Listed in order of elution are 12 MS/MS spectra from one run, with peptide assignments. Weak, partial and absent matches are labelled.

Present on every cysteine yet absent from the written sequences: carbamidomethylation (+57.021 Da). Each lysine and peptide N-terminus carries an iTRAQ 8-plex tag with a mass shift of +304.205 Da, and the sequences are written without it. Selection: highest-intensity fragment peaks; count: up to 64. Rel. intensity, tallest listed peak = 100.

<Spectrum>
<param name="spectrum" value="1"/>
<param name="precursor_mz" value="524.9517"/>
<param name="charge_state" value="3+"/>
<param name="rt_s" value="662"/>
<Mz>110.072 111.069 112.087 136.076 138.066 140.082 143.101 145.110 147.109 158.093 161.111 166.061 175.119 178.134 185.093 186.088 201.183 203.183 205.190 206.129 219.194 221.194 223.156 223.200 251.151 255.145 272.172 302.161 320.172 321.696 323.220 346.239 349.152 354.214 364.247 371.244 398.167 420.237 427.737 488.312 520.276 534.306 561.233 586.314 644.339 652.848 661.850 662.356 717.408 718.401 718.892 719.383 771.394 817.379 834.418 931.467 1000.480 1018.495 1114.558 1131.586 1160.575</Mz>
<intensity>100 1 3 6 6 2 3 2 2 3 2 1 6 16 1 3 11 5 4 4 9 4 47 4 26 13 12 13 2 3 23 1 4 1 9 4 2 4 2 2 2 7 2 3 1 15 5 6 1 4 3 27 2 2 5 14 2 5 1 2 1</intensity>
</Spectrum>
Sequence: HLSPDGQYVPR, secure
Cleavages seen: 10 of 10
What each peak is:
110.072 → Imm-H
112.087 → Imm-R-NH3
136.076 → Imm-Y
158.093 → y1-NH3
175.119 → y1
185.093 → int SP
186.088 → int GQ
255.145 → y2-NH3
272.172 → y2
321.696 → b3 2+
349.152 → int GQY
354.214 → y3-NH3
371.244 → y3
398.167 → int PDGQ
427.737 → b5 2+
520.276 → b7 2+
534.306 → y4
561.233 → int PDGQY
662.356 → y5
719.383 → y6
817.379 → y7-NH3
834.418 → y7
931.467 → y8
1000.480 → y9-H2O
1018.495 → y9
1114.558 → y10-NH3
1131.586 → y10

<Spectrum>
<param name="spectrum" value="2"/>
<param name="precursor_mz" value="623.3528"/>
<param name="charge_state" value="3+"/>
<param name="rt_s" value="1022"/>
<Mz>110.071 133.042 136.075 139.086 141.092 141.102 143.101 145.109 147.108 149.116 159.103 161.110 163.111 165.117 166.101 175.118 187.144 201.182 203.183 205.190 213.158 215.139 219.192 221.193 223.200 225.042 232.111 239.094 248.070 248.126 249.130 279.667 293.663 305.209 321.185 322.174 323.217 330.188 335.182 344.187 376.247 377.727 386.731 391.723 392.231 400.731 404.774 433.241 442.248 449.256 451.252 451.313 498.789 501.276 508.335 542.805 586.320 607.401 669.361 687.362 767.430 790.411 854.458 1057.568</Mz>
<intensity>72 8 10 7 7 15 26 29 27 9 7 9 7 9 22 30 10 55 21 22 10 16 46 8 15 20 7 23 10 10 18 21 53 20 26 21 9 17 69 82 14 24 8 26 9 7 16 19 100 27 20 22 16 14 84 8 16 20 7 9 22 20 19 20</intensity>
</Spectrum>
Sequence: SGHTITLSCVGK, secure
Cleavages seen: 10 of 11; Protein: Putative complement factor h-like 2 (FHL2, A0A3Q9U3T1); Species: Ctenopharyngodon idella
What each peak is:
110.071 → Imm-H
133.042 → Imm-C(cam)
187.144 → int TI-CO
215.139 → int TI
248.070 → int SC
293.663 → b3 2+
305.209 → cleaved tag
335.182 → b4-H2O 2+
344.187 → b4 2+
391.723 → b5-H2O 2+
400.731 → b5 2+
442.248 → b6-H2O 2+
449.256 → b2
451.252 → b6 2+
451.313 → y1
498.789 → b7-H2O 2+
508.335 → y2
586.320 → b3
607.401 → y3
669.361 → b4-H2O
687.362 → b4
767.430 → y4
854.458 → y5

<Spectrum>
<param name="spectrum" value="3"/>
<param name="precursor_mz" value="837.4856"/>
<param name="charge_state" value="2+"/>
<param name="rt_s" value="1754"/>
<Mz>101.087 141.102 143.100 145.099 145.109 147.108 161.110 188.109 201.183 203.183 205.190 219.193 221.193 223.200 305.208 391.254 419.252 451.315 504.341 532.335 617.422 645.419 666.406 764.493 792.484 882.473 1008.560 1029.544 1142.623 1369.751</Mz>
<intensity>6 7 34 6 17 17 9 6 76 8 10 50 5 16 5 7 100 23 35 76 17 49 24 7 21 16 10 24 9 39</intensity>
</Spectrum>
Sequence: NLLFTDNTK, secure
Cleavages seen: 6 of 8
What each peak is:
305.208 → cleaved tag
391.254 → a1
419.252 → b1
451.315 → y1
504.341 → a2
532.335 → b2
617.422 → a3
645.419 → b3
666.406 → y3
764.493 → a4
792.484 → b4
882.473 → y5
1008.560 → b6
1029.544 → y6
1142.623 → y7

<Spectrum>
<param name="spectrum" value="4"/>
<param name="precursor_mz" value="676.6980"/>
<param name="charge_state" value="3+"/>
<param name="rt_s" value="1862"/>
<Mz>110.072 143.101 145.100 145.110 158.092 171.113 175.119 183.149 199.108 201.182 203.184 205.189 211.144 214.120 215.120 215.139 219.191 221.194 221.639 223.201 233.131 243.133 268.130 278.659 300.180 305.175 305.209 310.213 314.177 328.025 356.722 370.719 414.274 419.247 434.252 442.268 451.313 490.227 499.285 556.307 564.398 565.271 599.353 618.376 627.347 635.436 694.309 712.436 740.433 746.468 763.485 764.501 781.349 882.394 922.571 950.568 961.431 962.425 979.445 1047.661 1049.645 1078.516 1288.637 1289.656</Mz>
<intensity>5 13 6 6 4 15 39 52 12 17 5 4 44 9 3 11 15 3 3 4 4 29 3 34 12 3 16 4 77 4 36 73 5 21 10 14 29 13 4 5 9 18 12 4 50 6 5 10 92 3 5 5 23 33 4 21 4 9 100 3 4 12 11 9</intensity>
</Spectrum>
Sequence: HGGAIPIVPTSEFQDR, secure
Cleavages seen: 13 of 15; Protein: Glutamate dehydrogenase 1, mitochondrial (GDH1a, A0A8K1DXJ1); Species: Ctenopharyngodon idella
What each peak is:
110.072 → Imm-H
158.092 → y1-NH3
171.113 → int PT-CO
175.119 → y1
183.149 → int IP-CO
199.108 → int PT
211.144 → int IP
221.639 → b1 2+
278.659 → b3 2+
305.175 → b4-H2O 2+
305.209 → cleaved tag
310.213 → int PIV
314.177 → b4 2+
370.719 → b5 2+
414.274 → a1
419.247 → b6 2+
442.268 → b1
490.227 → y8 2+
499.285 → b2
556.307 → b3
565.271 → y4
599.353 → a4
627.347 → b4
694.309 → y5
712.436 → a5
740.433 → b5
781.349 → y6
882.394 → y7
922.571 → a7
950.568 → b7
961.431 → y8-H2O
962.425 → y8-NH3
979.445 → y8
1049.645 → b8
1078.516 → y9
1288.637 → y11

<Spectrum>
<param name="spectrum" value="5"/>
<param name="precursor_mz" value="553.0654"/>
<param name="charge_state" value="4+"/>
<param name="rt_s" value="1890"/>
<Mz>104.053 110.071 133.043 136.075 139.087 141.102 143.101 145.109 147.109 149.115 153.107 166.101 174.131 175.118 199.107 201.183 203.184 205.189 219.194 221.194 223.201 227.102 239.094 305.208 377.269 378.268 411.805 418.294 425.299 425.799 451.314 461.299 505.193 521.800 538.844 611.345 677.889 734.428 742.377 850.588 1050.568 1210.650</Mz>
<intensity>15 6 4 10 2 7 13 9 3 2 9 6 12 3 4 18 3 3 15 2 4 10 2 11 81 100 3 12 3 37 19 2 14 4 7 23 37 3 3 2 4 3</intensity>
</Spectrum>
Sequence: LKPEYDIMCK, secure
Cleavages seen: 7 of 9
What each peak is:
104.053 → Imm-M
133.043 → Imm-C(cam)
136.075 → Imm-Y
305.208 → cleaved tag
418.294 → b1
425.799 → b2 2+
451.314 → y1
538.844 → b4 2+
611.345 → y2
677.889 → b6 2+
734.428 → b7 2+
742.377 → y3
850.588 → b2

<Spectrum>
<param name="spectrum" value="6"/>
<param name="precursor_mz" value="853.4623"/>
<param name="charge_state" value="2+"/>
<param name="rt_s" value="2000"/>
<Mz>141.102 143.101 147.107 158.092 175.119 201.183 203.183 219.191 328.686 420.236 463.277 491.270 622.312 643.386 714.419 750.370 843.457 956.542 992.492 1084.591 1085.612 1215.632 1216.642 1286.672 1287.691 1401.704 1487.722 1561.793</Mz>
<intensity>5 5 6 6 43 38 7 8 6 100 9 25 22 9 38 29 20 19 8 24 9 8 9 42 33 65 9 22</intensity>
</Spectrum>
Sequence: DAMQLEAGAGVAIR, secure
Cleavages seen: 8 of 13
What each peak is:
158.092 → y1-NH3
175.119 → y1
420.236 → b1
463.277 → a2
491.270 → b2
622.312 → b3
643.386 → y7
714.419 → y8
750.370 → b4
843.457 → y9
956.542 → y10
992.492 → b6
1084.591 → y11
1215.632 → y12
1216.642 → y12 iso1
1286.672 → y13
1401.704 → b12-NH3

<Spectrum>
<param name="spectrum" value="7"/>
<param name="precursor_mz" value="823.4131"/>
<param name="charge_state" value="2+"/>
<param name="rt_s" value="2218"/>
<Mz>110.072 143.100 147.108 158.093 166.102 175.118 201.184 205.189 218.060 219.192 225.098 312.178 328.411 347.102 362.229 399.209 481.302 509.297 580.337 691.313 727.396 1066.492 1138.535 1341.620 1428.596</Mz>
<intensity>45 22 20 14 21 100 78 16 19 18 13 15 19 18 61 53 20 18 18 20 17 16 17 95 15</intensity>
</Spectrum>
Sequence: GFAFVEYESHR, secure
Cleavages seen: 7 of 10
What each peak is:
110.072 → Imm-H
158.093 → y1-NH3
175.118 → y1
225.098 → int SH
312.178 → y2
362.229 → b1
399.209 → y3
481.302 → a2
509.297 → b2
580.337 → b3
691.313 → y5
1066.492 → y8

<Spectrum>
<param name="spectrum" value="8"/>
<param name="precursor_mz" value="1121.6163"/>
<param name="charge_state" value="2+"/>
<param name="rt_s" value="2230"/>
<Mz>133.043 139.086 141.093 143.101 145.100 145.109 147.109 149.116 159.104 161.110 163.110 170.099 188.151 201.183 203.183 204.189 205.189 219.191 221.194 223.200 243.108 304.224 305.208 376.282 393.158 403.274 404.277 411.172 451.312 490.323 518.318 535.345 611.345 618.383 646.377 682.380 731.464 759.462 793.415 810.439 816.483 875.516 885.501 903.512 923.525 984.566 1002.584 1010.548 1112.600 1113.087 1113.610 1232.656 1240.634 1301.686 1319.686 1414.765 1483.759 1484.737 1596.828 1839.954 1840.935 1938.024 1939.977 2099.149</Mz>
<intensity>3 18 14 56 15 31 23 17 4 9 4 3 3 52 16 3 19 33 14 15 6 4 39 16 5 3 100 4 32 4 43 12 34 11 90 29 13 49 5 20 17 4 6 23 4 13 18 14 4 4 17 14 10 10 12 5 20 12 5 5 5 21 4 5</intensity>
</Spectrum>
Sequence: VNQIGSVTESIQACK, uncertain; alternatively VNQIGSVTESLQACK, uncertain
What each peak is (first sequence):
133.043 → Imm-C(cam)
243.108 → int NQ
305.208 → cleaved tag
376.282 → a1
404.277 → b1
451.312 → y1
490.323 → a2
518.318 → b2
611.345 → y2
618.383 → a3
646.377 → b3
682.380 → y3
731.464 → a4
759.462 → b4
793.415 → y4-NH3
810.439 → y4
816.483 → b5
875.516 → a6
885.501 → b6-H2O
903.512 → b6
923.525 → y5
984.566 → b7-H2O
1002.584 → b7
1010.548 → y6
1112.600 → precursor-H2O 2+
1113.087 → precursor-NH3 2+
1232.656 → b9
1240.634 → y8
1301.686 → b10-H2O
1319.686 → b10
1414.765 → b11-H2O
1483.759 → y11
1596.828 → y12

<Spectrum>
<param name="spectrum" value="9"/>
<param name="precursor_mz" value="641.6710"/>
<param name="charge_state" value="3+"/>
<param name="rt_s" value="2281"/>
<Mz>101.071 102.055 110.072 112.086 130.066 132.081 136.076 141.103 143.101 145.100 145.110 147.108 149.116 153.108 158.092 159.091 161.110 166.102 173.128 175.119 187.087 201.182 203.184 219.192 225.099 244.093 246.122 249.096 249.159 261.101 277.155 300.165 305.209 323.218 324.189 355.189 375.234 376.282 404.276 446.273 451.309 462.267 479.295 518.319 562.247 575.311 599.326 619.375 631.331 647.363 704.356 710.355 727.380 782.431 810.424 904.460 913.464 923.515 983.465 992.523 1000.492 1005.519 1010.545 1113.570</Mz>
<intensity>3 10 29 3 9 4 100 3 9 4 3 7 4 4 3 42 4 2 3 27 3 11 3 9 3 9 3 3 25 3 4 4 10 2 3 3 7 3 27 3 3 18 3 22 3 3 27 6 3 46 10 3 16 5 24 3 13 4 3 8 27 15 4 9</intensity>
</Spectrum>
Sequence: VNEYLSWQHSSIR, secure
Cleavages seen: 11 of 12; Protein: glutathione transferase (gstT, G8XRK0); Species: Ctenopharyngodon idella
What each peak is:
101.071 → Imm-Q
102.055 → Imm-E
110.072 → Imm-H
112.086 → Imm-R-NH3
136.076 → Imm-Y
158.092 → y1-NH3
159.091 → Imm-W
175.119 → y1
225.099 → int HS
244.093 → int NE
249.159 → int YL-CO
277.155 → int YL
300.165 → y5 2+
305.209 → cleaved tag
355.189 → y6-H2O 2+
375.234 → y3
376.282 → a1
404.276 → b1
462.267 → y4
518.319 → b2
599.326 → y5
619.375 → a3
647.363 → b3
710.355 → y6-NH3
727.380 → y6
782.431 → a4
810.424 → b4
913.464 → y7
923.515 → b5
983.465 → y8-NH3
992.523 → b6-H2O
1000.492 → y8
1010.545 → b6
1113.570 → y9

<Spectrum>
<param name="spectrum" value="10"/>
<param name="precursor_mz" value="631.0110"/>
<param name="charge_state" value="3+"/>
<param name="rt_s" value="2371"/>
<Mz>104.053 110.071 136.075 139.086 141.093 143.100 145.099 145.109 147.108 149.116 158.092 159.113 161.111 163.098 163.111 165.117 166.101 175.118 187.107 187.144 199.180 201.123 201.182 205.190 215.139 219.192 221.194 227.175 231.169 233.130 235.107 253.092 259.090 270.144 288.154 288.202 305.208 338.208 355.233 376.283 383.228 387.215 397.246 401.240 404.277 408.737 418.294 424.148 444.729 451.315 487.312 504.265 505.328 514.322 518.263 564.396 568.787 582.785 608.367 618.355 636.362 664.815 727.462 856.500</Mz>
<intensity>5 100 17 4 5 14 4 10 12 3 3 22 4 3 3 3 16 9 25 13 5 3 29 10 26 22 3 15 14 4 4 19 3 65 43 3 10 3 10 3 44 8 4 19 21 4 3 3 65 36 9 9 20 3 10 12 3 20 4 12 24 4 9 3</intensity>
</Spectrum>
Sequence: VTMHDFEYLK, secure
Cleavages seen: 9 of 9
What each peak is:
104.053 → Imm-M
110.071 → Imm-H
136.075 → Imm-Y
253.092 → int HD
305.208 → cleaved tag
376.283 → a1
387.215 → b4 2+
404.277 → b1
444.729 → b5 2+
451.315 → y1
487.312 → b2-H2O
505.328 → b2
518.263 → b6 2+
564.396 → y2
582.785 → b7 2+
608.367 → a3
618.355 → b3-H2O
636.362 → b3
727.462 → y3
856.500 → y4

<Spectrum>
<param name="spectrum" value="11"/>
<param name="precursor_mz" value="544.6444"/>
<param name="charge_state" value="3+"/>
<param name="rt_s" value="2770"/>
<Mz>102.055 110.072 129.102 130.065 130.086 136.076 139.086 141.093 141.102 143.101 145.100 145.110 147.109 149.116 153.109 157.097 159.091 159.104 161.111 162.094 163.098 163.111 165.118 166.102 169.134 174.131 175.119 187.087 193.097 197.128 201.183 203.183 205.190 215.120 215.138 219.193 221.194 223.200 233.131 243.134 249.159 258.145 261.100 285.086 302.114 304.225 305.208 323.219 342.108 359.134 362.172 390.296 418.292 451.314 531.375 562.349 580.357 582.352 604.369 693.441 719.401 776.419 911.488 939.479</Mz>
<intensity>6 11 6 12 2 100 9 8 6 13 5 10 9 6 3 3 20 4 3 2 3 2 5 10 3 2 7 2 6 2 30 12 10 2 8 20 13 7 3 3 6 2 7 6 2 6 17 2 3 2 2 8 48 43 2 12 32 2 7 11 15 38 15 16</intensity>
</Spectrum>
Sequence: LWDGYLEK, secure
Cleavages seen: 7 of 7; Protein: Glutathione S-transferase (A7XZW3); Species: Ctenopharyngodon idella
What each peak is:
102.055 → Imm-E
136.076 → Imm-Y
159.091 → Imm-W
215.138 → int LE-CO
243.134 → int LE
302.114 → int WD
305.208 → cleaved tag
359.134 → int WDG
390.296 → a1
418.292 → b1
451.314 → y1
562.349 → y2-H2O
580.357 → y2
604.369 → b2
693.441 → y3
719.401 → b3
776.419 → b4
911.488 → a5
939.479 → b5

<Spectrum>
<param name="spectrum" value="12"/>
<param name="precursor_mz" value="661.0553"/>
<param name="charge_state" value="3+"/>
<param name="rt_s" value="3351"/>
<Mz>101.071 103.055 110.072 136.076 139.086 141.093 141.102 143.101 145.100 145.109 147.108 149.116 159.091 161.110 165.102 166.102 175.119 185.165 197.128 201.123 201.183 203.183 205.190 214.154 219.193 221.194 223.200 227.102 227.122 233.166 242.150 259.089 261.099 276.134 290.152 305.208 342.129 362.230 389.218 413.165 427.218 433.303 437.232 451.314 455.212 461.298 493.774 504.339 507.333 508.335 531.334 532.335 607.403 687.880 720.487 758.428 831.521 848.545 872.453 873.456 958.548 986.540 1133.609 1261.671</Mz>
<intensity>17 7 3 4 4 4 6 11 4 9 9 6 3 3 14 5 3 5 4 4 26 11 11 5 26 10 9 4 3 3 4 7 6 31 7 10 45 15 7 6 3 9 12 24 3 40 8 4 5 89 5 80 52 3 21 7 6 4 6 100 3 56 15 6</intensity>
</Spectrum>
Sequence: ENFPDILQLVGK, probable
Cleavages seen: 5 of 11; Protein: Putative complement component c3 (C3.5, A0A3Q9U2V3); Species: Ctenopharyngodon idella
What each peak is:
101.071 → Imm-Q
305.208 → cleaved tag
433.303 → y1-H2O
451.314 → y1
508.335 → y2
607.403 → y3
720.487 → y4
831.521 → y5-NH3
848.545 → y5
1133.609 → b7
1261.671 → b8

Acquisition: The protease here was trypsin. Source instrument: Q Exactive.